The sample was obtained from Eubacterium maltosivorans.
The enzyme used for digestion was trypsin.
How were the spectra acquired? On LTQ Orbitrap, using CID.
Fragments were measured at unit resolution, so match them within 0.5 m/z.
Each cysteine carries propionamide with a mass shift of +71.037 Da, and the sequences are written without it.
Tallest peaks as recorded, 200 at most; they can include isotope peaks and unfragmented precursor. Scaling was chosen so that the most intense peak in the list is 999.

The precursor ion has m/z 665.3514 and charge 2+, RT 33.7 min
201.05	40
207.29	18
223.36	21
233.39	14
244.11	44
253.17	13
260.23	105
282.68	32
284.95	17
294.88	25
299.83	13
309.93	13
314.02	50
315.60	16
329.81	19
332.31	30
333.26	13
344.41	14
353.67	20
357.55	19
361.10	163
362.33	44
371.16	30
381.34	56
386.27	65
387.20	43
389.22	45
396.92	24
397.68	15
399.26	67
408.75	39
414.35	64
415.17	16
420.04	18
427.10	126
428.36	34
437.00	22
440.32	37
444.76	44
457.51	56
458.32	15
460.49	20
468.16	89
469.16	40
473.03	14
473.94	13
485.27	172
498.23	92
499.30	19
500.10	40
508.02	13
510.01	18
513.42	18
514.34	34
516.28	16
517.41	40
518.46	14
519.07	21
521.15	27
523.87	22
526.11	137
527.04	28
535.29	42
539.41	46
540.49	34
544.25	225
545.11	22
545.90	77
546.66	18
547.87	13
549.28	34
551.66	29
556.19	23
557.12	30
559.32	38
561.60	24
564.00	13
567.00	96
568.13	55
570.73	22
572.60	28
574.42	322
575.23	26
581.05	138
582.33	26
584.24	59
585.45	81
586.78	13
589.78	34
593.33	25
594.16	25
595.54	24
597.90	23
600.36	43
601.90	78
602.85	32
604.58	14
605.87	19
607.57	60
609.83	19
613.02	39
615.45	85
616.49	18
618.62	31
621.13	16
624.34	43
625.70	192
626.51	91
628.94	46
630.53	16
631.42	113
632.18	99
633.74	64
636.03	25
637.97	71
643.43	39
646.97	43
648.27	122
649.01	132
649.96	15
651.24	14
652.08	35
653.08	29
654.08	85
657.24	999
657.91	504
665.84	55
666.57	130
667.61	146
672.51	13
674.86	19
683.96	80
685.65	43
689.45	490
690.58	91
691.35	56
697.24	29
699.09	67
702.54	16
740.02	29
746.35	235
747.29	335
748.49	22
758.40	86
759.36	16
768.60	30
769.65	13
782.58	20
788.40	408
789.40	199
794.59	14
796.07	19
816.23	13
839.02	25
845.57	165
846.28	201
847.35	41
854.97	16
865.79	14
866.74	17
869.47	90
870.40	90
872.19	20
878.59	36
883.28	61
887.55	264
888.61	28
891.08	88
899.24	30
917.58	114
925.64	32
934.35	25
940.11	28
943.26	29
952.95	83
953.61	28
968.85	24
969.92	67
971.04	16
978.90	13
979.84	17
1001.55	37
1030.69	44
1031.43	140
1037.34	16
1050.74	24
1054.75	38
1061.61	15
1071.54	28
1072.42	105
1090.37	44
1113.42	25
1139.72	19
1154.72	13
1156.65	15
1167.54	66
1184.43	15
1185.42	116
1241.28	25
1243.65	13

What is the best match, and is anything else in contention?
VAENAVDNGVTLK
Match confidence: high, 99%

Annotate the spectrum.
y2: 260.23
y3: 361.10
a4: 386.27
b5-NH3: 468.16
b5: 485.27
y5: 517.41
y5 isotope: 518.46
b6: 584.24
y6: 631.42
precursor-NH3 2+: 657.24
y7: 746.35
y8: 845.57

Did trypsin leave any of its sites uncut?
Missed cleavages: none.

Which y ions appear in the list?
y2, y3, y5, y6, y7 and y8.

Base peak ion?
Identity of m/z 657.24: precursor-NH3 2+ - the whole peptide after loss of ammonia.

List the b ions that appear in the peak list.
b5 and b6.